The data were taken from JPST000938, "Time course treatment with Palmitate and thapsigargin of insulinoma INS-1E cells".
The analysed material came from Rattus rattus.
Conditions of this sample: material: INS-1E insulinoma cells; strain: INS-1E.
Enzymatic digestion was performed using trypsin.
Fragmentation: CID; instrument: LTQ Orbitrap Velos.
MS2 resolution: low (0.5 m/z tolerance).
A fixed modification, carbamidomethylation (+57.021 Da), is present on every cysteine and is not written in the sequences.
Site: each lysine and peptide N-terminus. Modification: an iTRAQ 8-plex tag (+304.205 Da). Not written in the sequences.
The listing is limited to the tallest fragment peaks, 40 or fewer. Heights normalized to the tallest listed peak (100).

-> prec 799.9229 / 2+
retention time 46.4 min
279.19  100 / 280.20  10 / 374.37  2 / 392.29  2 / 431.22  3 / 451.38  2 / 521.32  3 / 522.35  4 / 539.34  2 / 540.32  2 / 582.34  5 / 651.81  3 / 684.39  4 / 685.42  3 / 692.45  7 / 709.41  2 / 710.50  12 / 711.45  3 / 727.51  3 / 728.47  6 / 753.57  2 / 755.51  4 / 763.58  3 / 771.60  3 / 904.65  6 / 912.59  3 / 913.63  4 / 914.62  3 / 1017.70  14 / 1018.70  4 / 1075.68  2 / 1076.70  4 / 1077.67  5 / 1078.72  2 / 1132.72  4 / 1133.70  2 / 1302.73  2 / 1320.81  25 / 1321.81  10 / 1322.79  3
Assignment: NCIVLIDSTPY (0.99)
Modified residues: only the fixed ones
Molecular formula: C64[13C]7H115N16[15N]O22S
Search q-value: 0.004
Peptide ends: one end was not made by the enzyme
Residues whose order the peaks leave open: N1-I3, V4-L5, S8-T9, P10-Y11
Peak annotations: 279.19 y2 | 582.34 y5 | 692.45 b3 | 904.65 b5 | 1017.70 b6 | 1132.72 b7 | 1320.81 b9 | 1302.73 b9-H2O | 763.58 a4 | 1018.70 b6 13C | 1133.70 b7 13C | 1321.81 b9 13C